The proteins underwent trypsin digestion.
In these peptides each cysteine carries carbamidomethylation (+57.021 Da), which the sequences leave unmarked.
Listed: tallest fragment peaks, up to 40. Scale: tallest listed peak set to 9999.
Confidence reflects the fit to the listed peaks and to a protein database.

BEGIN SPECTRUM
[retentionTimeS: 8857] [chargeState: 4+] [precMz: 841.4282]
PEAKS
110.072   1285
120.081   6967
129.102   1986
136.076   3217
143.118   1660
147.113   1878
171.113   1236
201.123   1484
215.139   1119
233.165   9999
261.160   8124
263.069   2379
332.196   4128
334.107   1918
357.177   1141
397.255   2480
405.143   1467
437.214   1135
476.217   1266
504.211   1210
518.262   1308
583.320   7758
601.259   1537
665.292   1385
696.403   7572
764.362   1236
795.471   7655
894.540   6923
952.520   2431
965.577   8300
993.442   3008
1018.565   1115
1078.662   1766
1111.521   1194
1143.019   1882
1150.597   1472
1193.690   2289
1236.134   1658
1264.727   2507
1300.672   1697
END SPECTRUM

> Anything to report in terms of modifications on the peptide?
Yes, the peptide bears oxidation on M6 and oxidation on M19.

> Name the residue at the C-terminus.
K, lysine.

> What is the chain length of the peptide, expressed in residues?
It contains 33 residues.

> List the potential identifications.
FLAADM[Oxidation]VQTANSGHPGAPM[Oxidation]GLADIAVVLGEHLK
Match confidence: 98%

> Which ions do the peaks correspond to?
233.165 (a2); 965.577 (y9); 261.160 (b2); 583.320 (y5); 795.471 (y7); 696.403 (y6); 120.081 (imm F); 894.540 (y8); 332.196 (b3); 993.442 (b20^2+); 1264.727 (y12); 397.255 (y3); 952.520 (y19^2+); 263.069 (internal-DM[Oxidation]); 1193.690 (y11); 129.102 (y1-H2O); 334.107 (internal-ADM[Oxidation]); 1143.019 (b23^2+); 147.113 (y1); 1078.662 (y10); 143.118 (internal-GL-CO); 1236.134 (y25^2+); 405.143 (internal-AADM[Oxidation]); 665.292 (b6); 518.262 (b5); 110.072 (imm H); 476.217 (internal-M[Oxidation]VQT); 171.113 (internal-GL); 764.362 (b7); 357.177 (internal-GLAD); 437.214 (internal-LGEH)

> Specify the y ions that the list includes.
y1, y3, y5, y6, y7, y8, y9, y10, y11, y12, y19 and y25.

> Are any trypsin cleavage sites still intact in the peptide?
None present.

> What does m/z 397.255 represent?
Assignment for m/z 397.255: y3, i.e. the last 3 residues (HLK), charge 1+.